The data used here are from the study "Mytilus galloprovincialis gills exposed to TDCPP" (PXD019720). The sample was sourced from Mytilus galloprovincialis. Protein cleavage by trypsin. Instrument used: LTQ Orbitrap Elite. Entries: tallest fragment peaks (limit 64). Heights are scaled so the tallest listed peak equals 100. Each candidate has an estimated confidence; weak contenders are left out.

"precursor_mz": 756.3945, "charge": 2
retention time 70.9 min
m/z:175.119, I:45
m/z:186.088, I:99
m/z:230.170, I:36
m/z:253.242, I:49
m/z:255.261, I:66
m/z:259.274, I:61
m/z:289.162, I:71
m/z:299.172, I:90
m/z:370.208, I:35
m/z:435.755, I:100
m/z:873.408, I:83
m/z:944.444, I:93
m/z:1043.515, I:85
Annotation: {"186.088": "b2", "944.444": "y9", "299.172": "b3", "1043.515": "y10", "873.408": "y8", "289.162": "y2", "175.119": "y1", "370.208": "b4"}
Peptide call: ANIAVVAPTSSPDNR, probability 99%
Calculated mass: 1510.7740 Da | Error: +0.3 ppm | Bond coverage: 8 of 14 | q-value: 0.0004 | Protein: Disks large protein 1 (MGAL_10B041582, A0A8B6ENN7) | Protein's organism: Mytilus galloprovincialis | Measured neutral mass: 1510.774 Da | Order not fixed by the main ion series: A1-N2, P8-D13